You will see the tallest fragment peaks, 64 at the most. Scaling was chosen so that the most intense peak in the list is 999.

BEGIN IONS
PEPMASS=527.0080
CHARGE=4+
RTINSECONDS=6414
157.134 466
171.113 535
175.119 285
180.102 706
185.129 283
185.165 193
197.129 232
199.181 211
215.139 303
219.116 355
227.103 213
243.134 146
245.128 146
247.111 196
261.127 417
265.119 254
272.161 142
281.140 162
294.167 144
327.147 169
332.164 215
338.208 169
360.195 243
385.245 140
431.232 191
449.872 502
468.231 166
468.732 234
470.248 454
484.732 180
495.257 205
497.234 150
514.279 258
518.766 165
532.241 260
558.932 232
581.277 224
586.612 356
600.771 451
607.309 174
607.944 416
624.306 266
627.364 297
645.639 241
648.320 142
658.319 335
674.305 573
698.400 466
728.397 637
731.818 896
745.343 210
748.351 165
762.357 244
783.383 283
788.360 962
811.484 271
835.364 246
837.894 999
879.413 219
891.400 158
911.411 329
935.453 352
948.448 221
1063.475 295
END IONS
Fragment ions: 175.119 y1, 470.248 y4, 607.309 y5, 835.364 y6, 948.448 y7, 1063.475 y8, 532.241 y8^2+, 600.771 y9^2+, 674.305 y10^2+, 449.872 y10^3+, 731.818 y11^2+, 788.360 y12^2+, 837.894 y13^2+, 558.932 y13^3+, 911.411 y14^2+, 607.944 y14^3+, 645.639 y15^3+, 171.113 b2, 431.232 b4, 294.167 y2-H2O, 879.413 y14-CH4SO^2+, 157.134 internal AL-CO, 185.129 internal AL, 219.116 internal M[Oxidation]V-CO, 247.111 internal M[Oxidation]V, 261.127 internal LM[Oxidation], 332.164 internal ALM[Oxidation], 360.195 internal LM[Oxidation]V
Peptide: VALM[Oxidation]VIDFHDIC[Nethylmaleimide]HGTHR (prob. 99%)
Modified residues: oxidation on M4 and N-ethylmaleimide on C12; Mass error: +2.2 ppm; Intensity explained: 55%; Cleavages seen: 13 of 16; Neutral mass: 2104.003 Da

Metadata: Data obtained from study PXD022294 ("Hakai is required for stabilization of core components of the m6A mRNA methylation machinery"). Taxon: Drosophila melanogaster. Sample conditions: strain: S2R+; material: cells; silac mix: Hakai knockdown (heavy) vs lacZ control knockdown (light), forward. Proteins were subjected to digestion with trypsin. Recorded with HCD fragmentation (instrument: Q Exactive Plus).